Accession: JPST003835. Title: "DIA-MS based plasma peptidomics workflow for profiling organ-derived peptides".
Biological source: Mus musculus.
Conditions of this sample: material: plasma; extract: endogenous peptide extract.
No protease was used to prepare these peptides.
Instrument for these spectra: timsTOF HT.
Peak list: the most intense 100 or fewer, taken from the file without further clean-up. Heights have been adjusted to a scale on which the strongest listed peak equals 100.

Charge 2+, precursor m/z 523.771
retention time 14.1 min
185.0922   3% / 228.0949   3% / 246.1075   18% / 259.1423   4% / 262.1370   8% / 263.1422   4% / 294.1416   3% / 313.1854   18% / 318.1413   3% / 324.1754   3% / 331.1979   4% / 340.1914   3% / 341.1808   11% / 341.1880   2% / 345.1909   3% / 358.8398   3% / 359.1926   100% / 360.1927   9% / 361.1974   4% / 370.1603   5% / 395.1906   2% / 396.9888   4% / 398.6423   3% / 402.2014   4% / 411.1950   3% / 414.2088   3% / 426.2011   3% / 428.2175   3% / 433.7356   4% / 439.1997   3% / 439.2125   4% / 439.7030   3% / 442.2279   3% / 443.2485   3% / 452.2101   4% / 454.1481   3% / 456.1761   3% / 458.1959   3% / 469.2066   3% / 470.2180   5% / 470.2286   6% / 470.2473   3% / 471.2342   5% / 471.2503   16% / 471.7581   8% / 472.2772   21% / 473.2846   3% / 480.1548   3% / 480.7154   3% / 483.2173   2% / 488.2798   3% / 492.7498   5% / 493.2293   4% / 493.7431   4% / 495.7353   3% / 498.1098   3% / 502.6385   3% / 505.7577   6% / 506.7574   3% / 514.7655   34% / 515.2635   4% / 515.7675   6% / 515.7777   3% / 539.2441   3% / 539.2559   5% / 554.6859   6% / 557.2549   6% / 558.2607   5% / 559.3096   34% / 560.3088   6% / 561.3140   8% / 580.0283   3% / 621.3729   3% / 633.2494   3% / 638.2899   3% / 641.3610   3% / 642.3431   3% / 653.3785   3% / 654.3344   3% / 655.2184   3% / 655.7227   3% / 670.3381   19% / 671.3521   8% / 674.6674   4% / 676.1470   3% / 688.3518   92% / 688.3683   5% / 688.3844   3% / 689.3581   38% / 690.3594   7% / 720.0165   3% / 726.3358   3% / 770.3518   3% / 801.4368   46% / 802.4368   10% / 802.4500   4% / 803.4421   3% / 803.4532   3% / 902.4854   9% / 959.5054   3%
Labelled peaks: 262.1370 is y2, 472.2772 is y4, 559.3096 is y5, 801.4368 is y7, 902.4854 is y8, 959.5054 is y9, 246.1075 is b3, 359.1926 is b4, 688.3518 is b7, 471.2503 is y9-H2O++, 228.0949 is b3-H2O, 341.1808 is b4-H2O, 470.2286 is b5-H2O, 557.2549 is b6-H2O, 670.3381 is b7-H2O, 331.1979 is a4, 514.7655 is parent-H2O++, 443.2485 is int(LESI), 360.1927 is b4 isotope, 361.1974 is b4 2nd isotope, 473.2846 is y4 isotope, 515.2635 is parent-H2O++ isotope, 558.2607 is b6-H2O isotope, 560.3088 is y5 isotope, 689.3581 is b7 isotope, 690.3594 is b7 2nd isotope, 802.4368 is y7 isotope, 803.4421 is y7 2nd isotope
Likeliest peptide: SGTLESIPDK [99%]
Modified residues: none; Molecular formula: C44H75N11O18; Monoisotopic mass: 1045.5292 Da; Explained intensity: 66%; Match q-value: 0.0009; Species: Mus musculus; Precursor neutral mass: 1045.527 Da